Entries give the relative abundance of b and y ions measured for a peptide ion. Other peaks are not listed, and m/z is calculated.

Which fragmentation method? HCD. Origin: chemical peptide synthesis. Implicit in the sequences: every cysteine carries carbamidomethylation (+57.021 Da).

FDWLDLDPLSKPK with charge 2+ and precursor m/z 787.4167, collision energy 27
147.113: 3.0 = y1;
244.166: 32.0 = y2;
263.103: 14.0 = b2;
372.261: 10.0 = y3;
449.182: 70.0 = b3;
459.293: 10.0 = y4;
506.787: 4.0 = y9++;
562.266: 17.0 = b4;
572.377: 2.0 = y5;
656.369: 98.0 = y11++;
669.429: 96.0 = y6;
677.293: 23.0 = b5;
713.882: 23.0 = y12++;
784.456: 43.0 = y7;
790.377: 12.0 = b6;
897.540: 32.0 = y8;
905.404: 22.0 = b7;
1012.567: 100.0 = y9;
1115.541: 4.0 = b9;
1125.651: 44.0 = y10;
1202.573: 3.0 = b10;
1311.731: 8.0 = y11;
1330.668: 4.0 = b11;
1426.758: 2.0 = y12;
1427.721: 1.0 = b12

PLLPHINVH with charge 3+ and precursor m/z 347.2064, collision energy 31
156.077: 100.0 = y1;
211.144: 25.0 = b2;
255.145: 16.0 = y2;
279.674: 11.0 = b5++;
310.169: 72.0 = y5++;
324.228: 13.0 = b3;
336.216: 3.0 = b6++;
358.696: 92.0 = y6++;
369.188: 26.0 = y3;
393.237: 6.0 = b7++;
415.238: 6.0 = y7++;
421.281: 11.0 = b4;
482.272: 36.0 = y4;
558.340: 7.0 = b5;
619.331: 19.0 = y5;
716.384: 17.0 = y6

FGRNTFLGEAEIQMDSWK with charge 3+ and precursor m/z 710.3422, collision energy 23
147.113: 10.0 = y1;
333.192: 9.0 = y2;
362.182: 3.0 = b6++;
397.679: 7.0 = y6++;
418.724: 11.0 = b7++;
420.224: 17.0 = y3;
447.235: 2.0 = b8++;
454.221: 24.0 = y7++;
511.756: 43.0 = b9++;
518.742: 3.0 = y8++;
535.251: 24.0 = y4;
547.275: 59.0 = b10++;
554.261: 15.0 = y9++;
576.289: 3.0 = b5;
611.796: 100.0 = b11++;
666.292: 44.0 = y5;
668.338: 36.0 = b12++;
723.357: 22.0 = b6;
732.367: 24.0 = b13++;
794.350: 93.0 = y6;
836.441: 35.0 = b7;
893.463: 13.0 = b8;
907.434: 63.0 = y7;
991.475: 3.0 = y17++;
991.957: 3.0 = b17++;
1022.505: 26.0 = b9;
1036.477: 44.0 = y8;
1093.542: 11.0 = b10;
1107.514: 29.0 = y9;
1222.585: 27.0 = b11;
1236.557: 3.0 = y10;
1293.578: 17.0 = y11;
1335.669: 3.0 = b12

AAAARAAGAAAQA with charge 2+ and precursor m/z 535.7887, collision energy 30
143.081: 30.0 = b2;
214.119: 20.0 = b3;
218.114: 31.0 = y2;
285.156: 7.0 = b4;
289.151: 9.0 = y3;
320.680: 5.0 = b8++;
356.198: 27.0 = b9++;
391.717: 36.0 = b10++;
427.236: 15.0 = b11++;
491.265: 5.0 = b12++;
512.294: 8.0 = b6;
583.331: 9.0 = b7;
640.353: 14.0 = b8;
711.390: 25.0 = b9;
782.427: 74.0 = b10;
786.422: 10.0 = y9;
853.464: 100.0 = b11;
857.459: 9.0 = y10;
928.496: 10.0 = y11

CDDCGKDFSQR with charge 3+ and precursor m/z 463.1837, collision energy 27
175.119: 9.0 = y1;
195.608: 3.0 = y3++;
269.143: 4.0 = y4++;
276.065: 19.0 = b2;
303.178: 12.0 = y2;
326.656: 2.0 = y5++;
368.623: 3.0 = b6++;
390.210: 54.0 = y3;
390.704: 5.0 = y6++;
391.092: 17.0 = b3;
419.214: 29.0 = y7++;
426.137: 10.0 = b7++;
499.230: 65.0 = y8++;
537.278: 35.0 = y4;
551.122: 2.0 = b4;
556.743: 89.0 = y9++;
608.144: 4.0 = b5;
614.257: 100.0 = y10++;
652.305: 50.0 = y5;
736.239: 1.0 = b6;
780.400: 3.0 = y6;
837.421: 7.0 = y7;
851.266: 3.0 = b7

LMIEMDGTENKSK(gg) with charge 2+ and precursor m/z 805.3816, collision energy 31
245.132: 100.0 = b2;
261.156: 15.0 = y1;
348.188: 21.0 = y2;
358.216: 19.0 = b3;
476.283: 17.0 = y3;
487.258: 19.0 = b4;
562.256: 6.0 = y9++;
590.326: 23.0 = y4;
618.299: 4.0 = b5;
626.777: 4.0 = y10++;
683.319: 9.0 = y11++;
719.368: 15.0 = y5;
733.326: 4.0 = b6;
748.840: 4.0 = y12++;
820.416: 14.0 = y6;
877.437: 49.0 = y7;
992.464: 51.0 = y8;
1123.505: 51.0 = y9;
1252.547: 37.0 = y10;
1349.608: 3.0 = b12;
1365.631: 20.0 = y11;
1496.672: 1.0 = y12

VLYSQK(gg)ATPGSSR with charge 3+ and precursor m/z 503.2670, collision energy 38
136.073: 21.0 = imm. Y;
175.119: 7.0 = y1;
213.160: 15.0 = b2;
252.132: 15.0 = y5++;
262.151: 1.0 = y2;
349.183: 4.0 = y3;
406.204: 18.0 = y4;
459.244: 2.0 = y8++;
503.257: 100.0 = y5;
604.305: 20.0 = y6;
675.342: 29.0 = y7;
917.480: 11.0 = y8;
1045.538: 1.0 = y9;
1132.571: 2.0 = y10

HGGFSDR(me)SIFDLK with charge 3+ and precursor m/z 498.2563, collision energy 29
147.113: 15.0 = y1;
195.088: 9.0 = b2;
260.197: 38.0 = y2;
399.178: 1.0 = b4;
429.696: 2.0 = b8++;
446.766: 2.0 = y7++;
486.238: 6.0 = b9++;
559.773: 4.0 = b10++;
601.237: 3.0 = b6;
617.286: 100.0 = b11++;
649.841: 3.0 = y11++;
673.828: 6.0 = b12++;
678.351: 14.0 = y12++;
1233.565: 2.0 = b11